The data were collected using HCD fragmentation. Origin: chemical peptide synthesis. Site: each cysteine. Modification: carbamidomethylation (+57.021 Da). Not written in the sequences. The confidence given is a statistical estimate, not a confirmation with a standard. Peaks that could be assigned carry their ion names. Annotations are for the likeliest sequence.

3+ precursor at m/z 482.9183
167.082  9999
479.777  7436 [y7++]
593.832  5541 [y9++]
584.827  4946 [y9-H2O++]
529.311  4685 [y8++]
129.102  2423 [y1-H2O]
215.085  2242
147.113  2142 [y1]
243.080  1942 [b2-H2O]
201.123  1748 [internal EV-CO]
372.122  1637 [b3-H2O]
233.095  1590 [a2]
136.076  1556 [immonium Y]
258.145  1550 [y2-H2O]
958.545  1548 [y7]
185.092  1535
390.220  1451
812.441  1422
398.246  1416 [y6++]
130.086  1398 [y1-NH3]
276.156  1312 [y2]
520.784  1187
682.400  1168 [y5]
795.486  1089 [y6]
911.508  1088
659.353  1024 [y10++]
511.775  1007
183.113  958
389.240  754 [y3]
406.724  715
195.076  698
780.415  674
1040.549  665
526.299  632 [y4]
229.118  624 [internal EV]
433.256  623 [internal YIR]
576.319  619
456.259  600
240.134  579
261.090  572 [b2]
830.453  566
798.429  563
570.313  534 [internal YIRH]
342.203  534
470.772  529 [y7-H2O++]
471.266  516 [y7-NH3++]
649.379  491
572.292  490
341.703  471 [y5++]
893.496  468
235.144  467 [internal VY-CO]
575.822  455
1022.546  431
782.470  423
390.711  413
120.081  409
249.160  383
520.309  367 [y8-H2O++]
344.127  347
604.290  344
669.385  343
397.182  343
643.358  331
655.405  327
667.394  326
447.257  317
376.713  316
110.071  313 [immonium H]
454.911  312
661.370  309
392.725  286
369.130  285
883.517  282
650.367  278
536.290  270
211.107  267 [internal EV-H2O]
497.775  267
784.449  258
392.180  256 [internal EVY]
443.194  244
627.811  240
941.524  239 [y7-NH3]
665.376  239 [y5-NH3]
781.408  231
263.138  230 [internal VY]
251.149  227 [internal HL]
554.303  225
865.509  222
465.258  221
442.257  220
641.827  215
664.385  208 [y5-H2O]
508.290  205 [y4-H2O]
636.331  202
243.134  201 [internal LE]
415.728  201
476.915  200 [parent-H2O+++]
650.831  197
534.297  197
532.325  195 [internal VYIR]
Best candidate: EMEVYIRHLEK
Chance of being right: 99%
Mods: none
Calculated mass: 1445.7337 Da
Precursor mass error: -0.4 ppm
Backbone bonds with an ion: 10 of 10
Precursor neutral mass: 1445.733 Da